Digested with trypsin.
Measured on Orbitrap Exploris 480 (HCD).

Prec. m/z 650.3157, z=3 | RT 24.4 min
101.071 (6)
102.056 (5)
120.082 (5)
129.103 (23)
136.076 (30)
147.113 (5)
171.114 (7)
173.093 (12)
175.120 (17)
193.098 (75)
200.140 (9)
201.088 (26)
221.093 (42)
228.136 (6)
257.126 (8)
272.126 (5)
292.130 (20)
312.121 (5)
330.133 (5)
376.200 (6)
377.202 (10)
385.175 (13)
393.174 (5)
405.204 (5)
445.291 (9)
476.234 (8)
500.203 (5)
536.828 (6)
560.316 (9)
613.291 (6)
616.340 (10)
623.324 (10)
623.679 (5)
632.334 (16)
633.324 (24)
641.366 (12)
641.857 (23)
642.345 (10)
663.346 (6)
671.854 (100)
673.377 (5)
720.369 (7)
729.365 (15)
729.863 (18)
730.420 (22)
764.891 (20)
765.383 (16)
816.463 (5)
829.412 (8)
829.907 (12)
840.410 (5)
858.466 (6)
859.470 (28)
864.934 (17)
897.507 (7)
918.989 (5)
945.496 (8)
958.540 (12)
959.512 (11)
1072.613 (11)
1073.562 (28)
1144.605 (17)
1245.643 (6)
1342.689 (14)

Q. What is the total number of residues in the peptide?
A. A total of 19 residues.

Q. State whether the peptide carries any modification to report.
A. No.

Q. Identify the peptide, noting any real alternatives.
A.
1. GYAEADPTADVEGLDAARK (99%)

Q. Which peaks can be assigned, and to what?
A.
147.113: y1
445.291: y4
560.316: y5
730.420: y7
859.470: y8
958.540: y9
1073.562: y10
1144.605: y11
1245.643: y12
623.324: y12^2+
1342.689: y13
671.854: y13^2+
729.365: y14^2+
764.891: y15^2+
829.412: y16^2+
864.934: y17^2+
221.093: b2
292.130: b3
129.103: y1-H2O
663.346: y13-NH3^2+
720.369: y14-H2O^2+
193.098: a2
171.114: int. GL
173.093: int. TA
201.088: int. AE
272.126: int. AEA
385.175: int. ADPT
102.056: immonium E
136.076: immonium Y
729.863: y14^2+ isotope
829.907: y16^2+ isotope

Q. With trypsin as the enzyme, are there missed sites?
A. Missed after R18; count 1.

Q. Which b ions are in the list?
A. b2 and b3.

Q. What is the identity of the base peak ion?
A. m/z 671.854: y13^2+, the last 13 residues (PTADVEGLDAARK), charge 2+.

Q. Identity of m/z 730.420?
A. Peak at m/z 730.420, assigned y7: the last 7 residues (GLDAARK), charge 1+.